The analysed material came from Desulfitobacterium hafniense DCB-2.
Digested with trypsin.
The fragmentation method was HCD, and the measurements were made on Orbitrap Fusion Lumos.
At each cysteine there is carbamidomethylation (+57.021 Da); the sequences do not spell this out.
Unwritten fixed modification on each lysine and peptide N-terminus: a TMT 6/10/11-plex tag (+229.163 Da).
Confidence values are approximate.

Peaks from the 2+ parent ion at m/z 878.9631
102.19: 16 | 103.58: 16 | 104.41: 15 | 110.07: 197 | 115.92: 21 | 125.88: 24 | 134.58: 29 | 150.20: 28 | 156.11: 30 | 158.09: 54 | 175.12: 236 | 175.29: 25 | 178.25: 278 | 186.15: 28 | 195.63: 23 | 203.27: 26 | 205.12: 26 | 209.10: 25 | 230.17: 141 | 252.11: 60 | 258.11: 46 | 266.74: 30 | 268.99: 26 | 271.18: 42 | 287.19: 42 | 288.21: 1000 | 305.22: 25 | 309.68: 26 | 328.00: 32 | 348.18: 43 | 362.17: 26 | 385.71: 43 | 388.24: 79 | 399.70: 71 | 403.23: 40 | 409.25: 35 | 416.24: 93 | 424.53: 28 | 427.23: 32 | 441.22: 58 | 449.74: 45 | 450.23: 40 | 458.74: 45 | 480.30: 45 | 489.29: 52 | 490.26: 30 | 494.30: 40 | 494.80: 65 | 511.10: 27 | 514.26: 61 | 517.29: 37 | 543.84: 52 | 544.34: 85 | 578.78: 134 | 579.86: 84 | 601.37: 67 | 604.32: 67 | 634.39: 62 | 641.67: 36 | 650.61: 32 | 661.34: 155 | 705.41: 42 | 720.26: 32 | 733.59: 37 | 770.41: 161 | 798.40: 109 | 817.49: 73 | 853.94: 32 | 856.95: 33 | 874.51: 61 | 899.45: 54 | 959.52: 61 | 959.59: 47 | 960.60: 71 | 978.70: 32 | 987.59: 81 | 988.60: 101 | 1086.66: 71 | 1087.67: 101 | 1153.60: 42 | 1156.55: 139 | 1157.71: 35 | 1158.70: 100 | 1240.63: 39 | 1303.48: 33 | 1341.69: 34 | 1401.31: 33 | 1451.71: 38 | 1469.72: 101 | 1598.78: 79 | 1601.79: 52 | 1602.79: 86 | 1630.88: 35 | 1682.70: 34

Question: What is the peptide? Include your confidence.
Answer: GETSGHTQEVVDLR (very strong, 99%)

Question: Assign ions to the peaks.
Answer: 110.07: Imm-H | 158.09: y1-NH3 | 175.12: y1 | 230.17: cleaved tag | 258.11: internal QE | 271.18: y2-NH3 | 287.19: b1 | 288.21: y2 | 388.24: a2 | 403.23: y3 | 416.24: b2 | 441.22: b7-H2O²⁺ | 450.23: b7²⁺ | 489.29: a3 | 514.26: b8²⁺ | 517.29: b3 | 578.78: b9²⁺ | 601.37: y5 | 604.32: b4 | 661.34: b5 | 770.41: a6 | 798.40: b6 | 899.45: b7 | 959.52: y8 | 1153.60: y10 | 1156.55: b9 | 1240.63: y11 | 1341.69: y12 | 1451.71: b12-H2O | 1469.72: b12

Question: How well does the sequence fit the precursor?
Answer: The theoretical m/z is 878.9550, which gives an error of +9.2 ppm.

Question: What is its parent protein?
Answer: Histidine biosynthesis bifunctional protein HisIE (hisI, B8FP25), residues 71 to 84.

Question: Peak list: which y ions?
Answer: y1, y2, y3, y5, y8, y10, y11 and y12.